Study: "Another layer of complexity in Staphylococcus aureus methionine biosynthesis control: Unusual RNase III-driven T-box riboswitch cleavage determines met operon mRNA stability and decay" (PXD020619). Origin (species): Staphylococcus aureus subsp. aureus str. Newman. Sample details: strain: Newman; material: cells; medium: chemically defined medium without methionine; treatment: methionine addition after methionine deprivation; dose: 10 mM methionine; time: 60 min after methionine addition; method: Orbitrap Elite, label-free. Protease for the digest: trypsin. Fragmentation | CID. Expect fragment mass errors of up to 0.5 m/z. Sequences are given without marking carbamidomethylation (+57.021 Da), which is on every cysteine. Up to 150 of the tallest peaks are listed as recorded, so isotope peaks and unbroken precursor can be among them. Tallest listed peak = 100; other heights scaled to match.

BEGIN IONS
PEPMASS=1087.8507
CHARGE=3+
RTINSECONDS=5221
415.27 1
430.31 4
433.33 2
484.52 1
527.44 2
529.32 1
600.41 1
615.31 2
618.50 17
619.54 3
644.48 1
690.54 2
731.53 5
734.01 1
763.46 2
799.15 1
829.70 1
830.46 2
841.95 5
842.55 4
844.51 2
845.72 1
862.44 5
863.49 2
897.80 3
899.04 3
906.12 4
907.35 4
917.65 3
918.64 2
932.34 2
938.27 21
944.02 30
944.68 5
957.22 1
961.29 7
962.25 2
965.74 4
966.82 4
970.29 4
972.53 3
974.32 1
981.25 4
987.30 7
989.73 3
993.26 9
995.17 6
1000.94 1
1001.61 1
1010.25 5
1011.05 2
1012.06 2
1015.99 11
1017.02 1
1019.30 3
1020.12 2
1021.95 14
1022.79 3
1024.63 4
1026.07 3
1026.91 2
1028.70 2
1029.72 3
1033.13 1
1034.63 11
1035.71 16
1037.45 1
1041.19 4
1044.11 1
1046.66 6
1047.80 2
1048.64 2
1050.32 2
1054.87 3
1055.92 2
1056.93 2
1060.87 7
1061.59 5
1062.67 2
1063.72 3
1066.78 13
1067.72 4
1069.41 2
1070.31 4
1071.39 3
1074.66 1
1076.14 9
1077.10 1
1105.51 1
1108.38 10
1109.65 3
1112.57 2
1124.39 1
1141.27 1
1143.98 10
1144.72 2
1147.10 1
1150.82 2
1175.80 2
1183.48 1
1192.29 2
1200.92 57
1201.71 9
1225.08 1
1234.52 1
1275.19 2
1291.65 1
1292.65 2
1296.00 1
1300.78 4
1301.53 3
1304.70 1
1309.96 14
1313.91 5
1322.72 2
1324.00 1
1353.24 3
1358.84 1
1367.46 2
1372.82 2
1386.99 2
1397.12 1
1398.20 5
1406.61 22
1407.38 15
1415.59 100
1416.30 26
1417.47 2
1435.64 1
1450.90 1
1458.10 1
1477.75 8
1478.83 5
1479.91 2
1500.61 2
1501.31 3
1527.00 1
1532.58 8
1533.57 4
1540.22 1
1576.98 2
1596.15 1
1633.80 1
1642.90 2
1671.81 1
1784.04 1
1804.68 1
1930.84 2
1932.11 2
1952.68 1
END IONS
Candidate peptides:
1. VVSM[Oxidation]PNW[Dioxidation]NAFEQQSEEYKESVIPSSVTK: good
PTMs: oxidation on M4 and dioxidation on W7
Theoretical neutral mass: 3260.5183 Da
Mass error: +3.7 ppm
Backbone bonds with an ion: 13 of 27
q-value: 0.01
Protein match: Transketolase (tkt, P66962)
Species: Staphylococcus aureus
Precursor neutral mass: 3260.530 Da
Residues the ladder does not order: P5-N6, A9-F10, E11-Q12, S14-K18, S20-V21, P23-K28
Peaks accounted for: 433.33 b4+, 618.50 y6+, 619.54 y6+ isotope, 731.53 y7+, 841.95 y15++, 862.44 b7+, 863.49 b7+ isotope, 906.12 y16++, 917.65 y9+, 938.27 y24-NH3+++ or y24-H2O+++, 944.02 y24+++, 993.26 y25+++, 1015.99 y26-H2O+++, 1021.95 y26+++, 1034.63 y18++, 1035.71 b17-H2O++, 1046.66 y10+, 1047.80 y10+ isotope, 1108.38 y19++ or b18++, 1143.98 y20++, 1200.92 y21++, 1309.96 y22++, 1415.59 y24++